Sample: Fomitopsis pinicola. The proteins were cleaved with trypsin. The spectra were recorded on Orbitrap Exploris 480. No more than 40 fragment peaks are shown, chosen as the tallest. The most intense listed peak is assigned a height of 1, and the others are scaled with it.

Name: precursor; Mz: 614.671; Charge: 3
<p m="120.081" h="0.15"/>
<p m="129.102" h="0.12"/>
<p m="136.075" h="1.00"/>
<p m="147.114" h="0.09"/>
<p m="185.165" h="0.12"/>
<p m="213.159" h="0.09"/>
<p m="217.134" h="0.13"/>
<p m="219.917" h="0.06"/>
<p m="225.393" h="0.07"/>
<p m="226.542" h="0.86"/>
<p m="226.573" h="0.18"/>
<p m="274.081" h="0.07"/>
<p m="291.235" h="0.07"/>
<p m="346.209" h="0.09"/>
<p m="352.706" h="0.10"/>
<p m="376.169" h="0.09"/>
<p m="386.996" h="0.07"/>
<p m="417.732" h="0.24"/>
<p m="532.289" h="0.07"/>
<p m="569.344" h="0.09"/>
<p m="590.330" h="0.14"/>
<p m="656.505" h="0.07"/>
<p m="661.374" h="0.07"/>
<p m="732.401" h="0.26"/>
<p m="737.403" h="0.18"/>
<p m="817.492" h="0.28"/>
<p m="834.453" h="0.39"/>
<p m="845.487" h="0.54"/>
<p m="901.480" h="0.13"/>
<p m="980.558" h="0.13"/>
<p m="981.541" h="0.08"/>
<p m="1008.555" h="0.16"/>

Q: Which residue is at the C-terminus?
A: Lysine (K)

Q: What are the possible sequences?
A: ALREVYLYPFMLAQK (99%)

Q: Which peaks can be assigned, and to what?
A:
| m/z | ion |
|---|---|
| 120.081 | immonium F |
| 129.102 | y(1)-H2O |
| 136.075 | immonium Y |
| 147.114 | y(1) |
| 346.209 | y(3) |
| 376.169 | int PFM |
| 417.732 | y(7)^2 |
| 569.344 | b(5) |
| 590.330 | y(5) |
| 732.401 | b(6) |
| 737.403 | y(6) |
| 817.492 | a(7) |
| 834.453 | y(7) |
| 845.487 | b(7) |
| 980.558 | a(8) |
| 1008.555 | b(8) |

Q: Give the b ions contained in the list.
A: b5, b6, b7 and b8.

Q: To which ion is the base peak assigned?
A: m/z 136.075 is due to immonium Y, that is, the immonium ion of tyrosine.